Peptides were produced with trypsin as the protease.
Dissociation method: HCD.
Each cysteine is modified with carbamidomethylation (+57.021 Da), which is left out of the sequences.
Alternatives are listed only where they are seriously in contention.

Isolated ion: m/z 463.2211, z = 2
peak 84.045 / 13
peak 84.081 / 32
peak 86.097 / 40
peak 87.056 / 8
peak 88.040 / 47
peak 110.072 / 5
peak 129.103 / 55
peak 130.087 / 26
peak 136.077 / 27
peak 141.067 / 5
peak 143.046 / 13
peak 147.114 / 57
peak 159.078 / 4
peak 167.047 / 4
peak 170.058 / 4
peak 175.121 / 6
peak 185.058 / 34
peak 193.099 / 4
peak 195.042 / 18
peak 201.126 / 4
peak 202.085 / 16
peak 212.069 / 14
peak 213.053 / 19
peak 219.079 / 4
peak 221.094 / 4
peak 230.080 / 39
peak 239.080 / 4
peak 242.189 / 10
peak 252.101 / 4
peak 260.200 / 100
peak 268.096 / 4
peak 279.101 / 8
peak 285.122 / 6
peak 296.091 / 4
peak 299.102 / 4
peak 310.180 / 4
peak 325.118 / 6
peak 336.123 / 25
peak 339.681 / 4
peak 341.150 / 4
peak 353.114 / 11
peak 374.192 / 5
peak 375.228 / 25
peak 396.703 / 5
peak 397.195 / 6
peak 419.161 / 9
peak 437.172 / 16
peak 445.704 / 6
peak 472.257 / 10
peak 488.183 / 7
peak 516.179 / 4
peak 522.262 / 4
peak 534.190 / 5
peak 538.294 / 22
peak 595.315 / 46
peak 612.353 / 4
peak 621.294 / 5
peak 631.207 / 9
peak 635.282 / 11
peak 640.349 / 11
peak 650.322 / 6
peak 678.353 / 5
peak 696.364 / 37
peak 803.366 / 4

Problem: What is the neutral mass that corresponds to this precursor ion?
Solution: Result 924.428 Da; calc: (m/z − 1.00728) × 2.

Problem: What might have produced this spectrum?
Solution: DNTGYDLK, probability 0.99

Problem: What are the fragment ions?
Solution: 84.081 K-17 immonium; 86.097 L/I immonium; 87.056 N immonium; 88.040 a1; 129.103 y1-18; 130.087 y1-17; 136.077 Y immonium; 141.067 internal TG-18; 147.114 y1; 159.078 internal TG; 193.099 internal GY-28; 202.085 a2; 212.069 b2-18; 213.053 b2-17; 221.094 internal GY; 230.080 b2; 242.189 y2-18; 260.200 y2; 279.101 internal YD; 336.123 internal GYD; 339.681 y6-18^2+; 375.228 y3; 396.703 y7-18^2+; 397.195 y7-17^2+; 437.172 internal TGYD; 534.190 b5-17; 538.294 y4; 595.315 y5; 678.353 y6-18; 696.364 y6

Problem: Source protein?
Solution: D-2-hydroxyglutarate--pyruvate transhydrogenase DLD2 (DLD2, P46681), residues 247 to 254 (other genes whose proteins hold it: 1).

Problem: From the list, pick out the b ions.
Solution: b2.

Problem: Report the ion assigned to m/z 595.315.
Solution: At m/z 595.315 the ion is y5, which denotes the last 5 residues (GYDLK), charge 1+.

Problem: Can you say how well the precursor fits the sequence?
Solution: The calculated m/z is 463.2167, so the error is +9.5 ppm.